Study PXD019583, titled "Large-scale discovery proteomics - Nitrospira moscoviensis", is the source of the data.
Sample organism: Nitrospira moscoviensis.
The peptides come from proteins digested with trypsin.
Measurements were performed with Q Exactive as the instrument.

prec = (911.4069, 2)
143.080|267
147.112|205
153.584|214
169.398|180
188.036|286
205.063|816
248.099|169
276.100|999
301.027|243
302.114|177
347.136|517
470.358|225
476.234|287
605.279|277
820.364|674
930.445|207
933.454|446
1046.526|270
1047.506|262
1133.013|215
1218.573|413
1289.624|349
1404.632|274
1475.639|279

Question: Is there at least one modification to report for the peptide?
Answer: Yes; oxidation on M2.

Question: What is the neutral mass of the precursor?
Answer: 1820.799 Da, calculated as (m/z − 1.00728) × 2.

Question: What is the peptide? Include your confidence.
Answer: GM(+15.99)AAADAGDIISQEEAEK
Posterior probability: 99%
Other candidates: none close

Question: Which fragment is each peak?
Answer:
* 143.080 = int. AA
* 147.112 = y1
* 205.063 = b2
* 276.100 = b3
* 347.136 = b4
* 476.234 = y4
* 605.279 = y5
* 820.364 = y7
* 933.454 = y8
* 1046.526 = y9
* 1218.573 = y11
* 1289.624 = y12
* 1404.632 = y13
* 1475.639 = b15

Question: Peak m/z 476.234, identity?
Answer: m/z 476.234, ion y4, the last 4 residues (EAEK), charge 1+.

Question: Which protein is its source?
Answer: Uncharacterized protein (NITMOv2_1311, A0A0K2GA38), residues 39 to 56.

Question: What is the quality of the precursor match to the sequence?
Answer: The calculated m/z is 911.4122, so the error is -5.8 ppm.

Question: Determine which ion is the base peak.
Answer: You are looking at b3 at m/z 276.100, which corresponds to the first 3 residues (GMA), charge 1+.